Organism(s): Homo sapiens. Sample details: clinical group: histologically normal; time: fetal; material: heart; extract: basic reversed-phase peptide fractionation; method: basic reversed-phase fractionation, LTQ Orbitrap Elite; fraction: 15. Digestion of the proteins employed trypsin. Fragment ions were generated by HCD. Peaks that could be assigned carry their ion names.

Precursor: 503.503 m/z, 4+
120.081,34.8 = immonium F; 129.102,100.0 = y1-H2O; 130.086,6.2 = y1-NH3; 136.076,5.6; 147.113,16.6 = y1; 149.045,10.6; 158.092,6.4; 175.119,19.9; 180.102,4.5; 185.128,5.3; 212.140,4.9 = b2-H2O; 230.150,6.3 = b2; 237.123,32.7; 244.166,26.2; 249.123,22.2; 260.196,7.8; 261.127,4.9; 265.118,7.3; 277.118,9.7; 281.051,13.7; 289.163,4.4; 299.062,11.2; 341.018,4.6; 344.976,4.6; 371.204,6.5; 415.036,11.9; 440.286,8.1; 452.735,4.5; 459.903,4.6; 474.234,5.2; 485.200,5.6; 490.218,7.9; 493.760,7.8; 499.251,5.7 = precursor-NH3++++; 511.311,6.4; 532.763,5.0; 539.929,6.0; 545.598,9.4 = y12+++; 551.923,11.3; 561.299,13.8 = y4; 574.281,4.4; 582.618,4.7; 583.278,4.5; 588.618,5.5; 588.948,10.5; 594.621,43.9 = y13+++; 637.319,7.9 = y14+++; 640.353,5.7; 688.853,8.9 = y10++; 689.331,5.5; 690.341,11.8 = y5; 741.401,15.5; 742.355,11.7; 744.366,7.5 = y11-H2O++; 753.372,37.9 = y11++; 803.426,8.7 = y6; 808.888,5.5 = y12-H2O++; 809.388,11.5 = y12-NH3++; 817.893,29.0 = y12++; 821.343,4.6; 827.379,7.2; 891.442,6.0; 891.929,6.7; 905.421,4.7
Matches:
- TKFEEC[+57.0215]RKEIEEREK (confidence 99%)
Modified residues: carbamidomethylation on C6 | Elemental formula: C84H139N25O30S | Explained intensity: 49% | Bond coverage: 9 of 14 | From protein: Ran-specific GTPase-activating protein (RANBP1, P43487) | Location: 153-167 | Taxon: Homo sapiens | Observed mass: 2009.983 Da